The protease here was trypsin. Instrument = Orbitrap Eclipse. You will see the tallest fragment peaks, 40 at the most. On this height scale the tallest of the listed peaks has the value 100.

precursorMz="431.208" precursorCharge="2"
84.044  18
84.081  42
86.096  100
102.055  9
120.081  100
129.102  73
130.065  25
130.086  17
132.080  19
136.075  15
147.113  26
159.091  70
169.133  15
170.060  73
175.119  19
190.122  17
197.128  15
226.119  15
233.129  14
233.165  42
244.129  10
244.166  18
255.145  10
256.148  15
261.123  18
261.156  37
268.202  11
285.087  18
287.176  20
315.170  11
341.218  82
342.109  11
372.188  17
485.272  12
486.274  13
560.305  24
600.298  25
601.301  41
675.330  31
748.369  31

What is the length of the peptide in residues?
Peptide length = 7 residues.

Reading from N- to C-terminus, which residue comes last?
Lysine, symbol K.

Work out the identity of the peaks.
147.113,y1 +K
261.156,y2 +N
560.305,y5 +GLE
675.330,y6 +D
129.102,y1-18
130.086,y1-17
244.129,y2-17
372.188,y3-18
485.272,y4-18
84.044,imm. E-18
84.081,imm. K-17
86.096,imm. L/I
102.055,imm. E
159.091,imm. W

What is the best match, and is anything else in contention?
WDGLENK
How sure: confident
Alternatives: n/a

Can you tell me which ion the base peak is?
The ion at m/z 86.096 is imm. L/I, corresponding to the immonium ion of leucine or isoleucine.

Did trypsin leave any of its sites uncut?
None.

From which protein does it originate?
Cyanobacterial aminoacyl-tRNA synthetase CAAD domain-containing protein (KIW84_030197, A0A9D4XMP0, Pisum sativum), residues 128 to 134.

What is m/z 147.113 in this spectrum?
At m/z 147.113: y1, corresponding to the last residue (K), charge 1+.